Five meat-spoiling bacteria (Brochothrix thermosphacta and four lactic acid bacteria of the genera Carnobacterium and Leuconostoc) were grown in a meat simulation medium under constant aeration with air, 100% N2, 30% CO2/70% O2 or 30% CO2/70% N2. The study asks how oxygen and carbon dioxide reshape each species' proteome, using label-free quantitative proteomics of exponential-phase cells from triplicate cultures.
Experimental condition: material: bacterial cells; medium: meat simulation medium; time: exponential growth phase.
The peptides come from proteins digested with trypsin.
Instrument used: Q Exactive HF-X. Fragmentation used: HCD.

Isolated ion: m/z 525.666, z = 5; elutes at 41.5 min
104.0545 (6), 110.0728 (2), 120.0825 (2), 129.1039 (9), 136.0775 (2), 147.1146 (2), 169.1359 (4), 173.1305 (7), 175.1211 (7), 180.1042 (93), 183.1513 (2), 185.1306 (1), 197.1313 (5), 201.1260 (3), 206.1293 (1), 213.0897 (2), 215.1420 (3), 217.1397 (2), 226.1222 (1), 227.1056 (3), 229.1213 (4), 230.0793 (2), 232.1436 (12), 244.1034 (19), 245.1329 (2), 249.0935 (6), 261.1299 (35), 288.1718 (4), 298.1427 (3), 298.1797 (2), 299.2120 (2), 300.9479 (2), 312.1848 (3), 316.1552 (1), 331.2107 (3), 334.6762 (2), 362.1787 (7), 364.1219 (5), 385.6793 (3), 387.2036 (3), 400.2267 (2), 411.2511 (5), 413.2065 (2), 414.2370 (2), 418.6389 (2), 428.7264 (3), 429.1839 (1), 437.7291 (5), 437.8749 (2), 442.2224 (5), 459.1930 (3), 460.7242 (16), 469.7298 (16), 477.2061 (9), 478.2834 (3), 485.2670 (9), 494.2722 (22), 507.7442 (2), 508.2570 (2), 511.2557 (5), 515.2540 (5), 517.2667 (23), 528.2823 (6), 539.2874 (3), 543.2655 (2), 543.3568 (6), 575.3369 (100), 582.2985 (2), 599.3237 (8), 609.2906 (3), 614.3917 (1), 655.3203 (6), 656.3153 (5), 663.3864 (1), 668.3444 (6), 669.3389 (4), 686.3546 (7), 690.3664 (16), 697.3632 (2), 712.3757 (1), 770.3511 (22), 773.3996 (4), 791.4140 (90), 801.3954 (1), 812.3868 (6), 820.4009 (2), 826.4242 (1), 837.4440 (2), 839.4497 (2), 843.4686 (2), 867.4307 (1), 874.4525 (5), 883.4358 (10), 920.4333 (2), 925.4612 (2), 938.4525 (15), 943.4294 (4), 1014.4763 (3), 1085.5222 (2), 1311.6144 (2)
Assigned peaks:
770.3511  y6
883.4358  y7
599.3237  b6
175.1211  y1
686.3546  b7
668.3444  b7-H2O
104.0545  immonium M
655.3203  y5
528.2823  b5
656.3153  y11^2
411.2511  y3
511.2557  b5-NH3
442.2224  y7^2
312.1848  y2
385.6793  y6^2
609.2906  y16^3
1014.4763  y8
1311.6144  y11
334.6762  b7-H2O^2
299.2120  b3
582.2985  b6-NH3
697.3632  b14-NH3^2
110.0728  immonium H
414.2370  b4
437.8749  y11^3
1085.5222  y9
507.7442  y8^2
400.2267  b8^2
543.2655  y9^2
206.1293  y3^2
Call: KAVDNASIDGDKVPEAMIDEDVHR
Chance of being right: 99%
Not ruled out: none found
Backbone bonds with an ion: 15 of 23; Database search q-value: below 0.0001; Neutral mass: 2623.294 Da; Residues the ladder does not order: K1-V3, D9-V13, P14-E15, E20-D21
Further peaks fit a co-eluting peptide: IM(+15.99)TDPFVGR (2+, m/z 526.28): y2 232.1436, b2 261.1299, y3 331.2107, b3 362.1787, b4 477.2061, y4 478.2834, y5 575.3369, y6 690.3664, y7 791.4140, b7 820.4009, y8 938.4525